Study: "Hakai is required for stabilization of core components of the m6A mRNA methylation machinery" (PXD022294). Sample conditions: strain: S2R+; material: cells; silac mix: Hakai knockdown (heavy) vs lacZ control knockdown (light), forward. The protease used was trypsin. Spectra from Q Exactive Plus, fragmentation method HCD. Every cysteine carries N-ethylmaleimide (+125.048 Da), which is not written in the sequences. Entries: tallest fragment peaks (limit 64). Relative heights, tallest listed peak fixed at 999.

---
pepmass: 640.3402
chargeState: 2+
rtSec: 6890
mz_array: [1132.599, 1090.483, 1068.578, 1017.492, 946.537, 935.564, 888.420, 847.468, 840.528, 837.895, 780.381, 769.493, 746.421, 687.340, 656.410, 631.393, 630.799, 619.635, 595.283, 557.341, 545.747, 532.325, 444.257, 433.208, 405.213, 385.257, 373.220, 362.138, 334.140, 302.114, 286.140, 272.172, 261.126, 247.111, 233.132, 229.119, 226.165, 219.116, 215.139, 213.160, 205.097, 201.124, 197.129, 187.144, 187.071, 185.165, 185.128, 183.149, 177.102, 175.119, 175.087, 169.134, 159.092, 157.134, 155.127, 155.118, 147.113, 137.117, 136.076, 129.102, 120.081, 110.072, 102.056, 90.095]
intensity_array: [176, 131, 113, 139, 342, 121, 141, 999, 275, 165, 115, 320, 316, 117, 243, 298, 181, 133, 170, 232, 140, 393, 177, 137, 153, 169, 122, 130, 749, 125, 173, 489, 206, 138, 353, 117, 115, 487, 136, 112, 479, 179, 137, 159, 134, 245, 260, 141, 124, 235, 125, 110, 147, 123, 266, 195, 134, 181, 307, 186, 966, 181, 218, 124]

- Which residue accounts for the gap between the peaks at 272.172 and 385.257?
  The separation is 113.085, consistent with leucine or isoleucine (L/I) at residue mass 113.084.

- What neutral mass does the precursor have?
  Using (m/z − 1.00728) × 2, the mass is 1278.666 Da.

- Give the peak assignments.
  102.056 -> Imm-E; 120.081 -> Imm-F; 175.119 -> y1; 177.102 -> a2; 205.097 -> b2; 272.172 -> y2; 286.140 -> internal GEV; 334.140 -> b3; 385.257 -> y3; 405.213 -> a4; 433.208 -> b4; 532.325 -> y4; 631.393 -> y5; 746.421 -> y6; 847.468 -> y7; 946.537 -> y8; 1132.599 -> y10

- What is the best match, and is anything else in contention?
  1. FGEVTDVFIPR | 99%

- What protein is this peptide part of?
  TAR DNA-binding protein 43 (TBPH, Q8SXP8), residues 215 to 225.

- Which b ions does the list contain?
  b2, b3 and b4.